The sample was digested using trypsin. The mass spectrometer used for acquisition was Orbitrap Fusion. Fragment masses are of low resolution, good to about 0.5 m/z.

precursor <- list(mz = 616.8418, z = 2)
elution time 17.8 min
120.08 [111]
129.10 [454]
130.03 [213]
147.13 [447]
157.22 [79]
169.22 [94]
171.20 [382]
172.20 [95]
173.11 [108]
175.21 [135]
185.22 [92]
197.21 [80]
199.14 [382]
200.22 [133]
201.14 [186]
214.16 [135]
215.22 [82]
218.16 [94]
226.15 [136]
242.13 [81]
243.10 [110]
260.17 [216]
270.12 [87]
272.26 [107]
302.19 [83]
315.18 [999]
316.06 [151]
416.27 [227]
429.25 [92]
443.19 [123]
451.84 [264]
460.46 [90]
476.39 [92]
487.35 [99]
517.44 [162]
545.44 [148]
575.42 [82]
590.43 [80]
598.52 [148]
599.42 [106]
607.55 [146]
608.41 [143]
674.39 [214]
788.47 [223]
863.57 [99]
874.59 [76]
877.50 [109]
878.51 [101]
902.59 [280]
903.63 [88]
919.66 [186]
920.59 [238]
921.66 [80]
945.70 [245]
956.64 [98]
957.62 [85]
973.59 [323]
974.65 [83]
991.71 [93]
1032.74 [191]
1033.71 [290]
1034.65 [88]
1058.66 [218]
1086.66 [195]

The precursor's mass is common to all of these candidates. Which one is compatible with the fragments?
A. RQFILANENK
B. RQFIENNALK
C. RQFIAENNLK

B, namely RQFIENNALK. Ion matches (b and y): 4 for A, 10 for B and 6 for C.

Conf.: 99%
Annotation:
- 120.08: imm. F
- 129.10: a1
- 147.13: y1
- 157.22: y3-H2O^2+
- 260.17: y2
- 517.44: a4
- 545.44: b4
- 674.39: b5
- 788.47: b6
- 874.59: a7
- 902.59: b7
- 903.63: b7 isotope
- 973.59: b8
- 974.65: b8 isotope
- 1058.66: y9-H2O or a9
- 1086.66: b9